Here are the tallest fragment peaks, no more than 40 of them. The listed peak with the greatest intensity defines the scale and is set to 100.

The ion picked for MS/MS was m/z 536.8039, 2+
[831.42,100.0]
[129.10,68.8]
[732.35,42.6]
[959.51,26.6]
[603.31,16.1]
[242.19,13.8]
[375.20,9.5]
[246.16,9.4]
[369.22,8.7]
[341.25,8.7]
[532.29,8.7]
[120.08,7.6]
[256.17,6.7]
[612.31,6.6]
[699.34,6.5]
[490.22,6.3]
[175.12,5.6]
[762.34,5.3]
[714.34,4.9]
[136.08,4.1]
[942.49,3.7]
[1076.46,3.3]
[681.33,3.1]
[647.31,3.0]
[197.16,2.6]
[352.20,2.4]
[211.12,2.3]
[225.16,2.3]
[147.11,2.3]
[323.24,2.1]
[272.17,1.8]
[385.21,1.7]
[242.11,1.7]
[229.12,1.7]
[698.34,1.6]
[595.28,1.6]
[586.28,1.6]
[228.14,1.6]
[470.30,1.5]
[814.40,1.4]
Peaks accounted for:
- y1 +R, 175.12
- y2 +A, 246.16
- y3 +E, 375.20
- y4 +D, 490.22
- y5 +L, 603.31
- y6 +E, 732.35
- y7 +V, 831.42
- y8 +K, 959.51
- b2 +LK, 242.19
- b3 +V, 341.25
- b4 +E, 470.30
- y2-H2O, 228.14
- y5-NH3, 586.28
- y6-H2O, 714.34
- y7-NH3, 814.40
- y8-NH3, 942.49
- b2-NH3, 225.16
- b3-H2O, 323.24
- int(VE), 229.12
Proposed sequence: LKVELDEAR (near certain, 99%)
Modifications: none
Formula: C46H81N13O16
Calculated mass: 1071.5924 Da
Mass error: +0.8 ppm
Backbone bonds with an ion: 8 of 8
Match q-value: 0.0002
Measured neutral mass: 1071.593 Da
Residues whose order the peaks leave open: none

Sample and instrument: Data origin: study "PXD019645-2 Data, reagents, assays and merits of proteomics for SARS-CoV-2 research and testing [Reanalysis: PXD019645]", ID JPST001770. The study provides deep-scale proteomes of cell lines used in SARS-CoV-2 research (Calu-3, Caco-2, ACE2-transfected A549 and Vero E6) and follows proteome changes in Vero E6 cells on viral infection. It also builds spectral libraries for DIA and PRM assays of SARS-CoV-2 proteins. Digestion of the proteins employed trypsin. Instrument used: Orbitrap Fusion Lumos.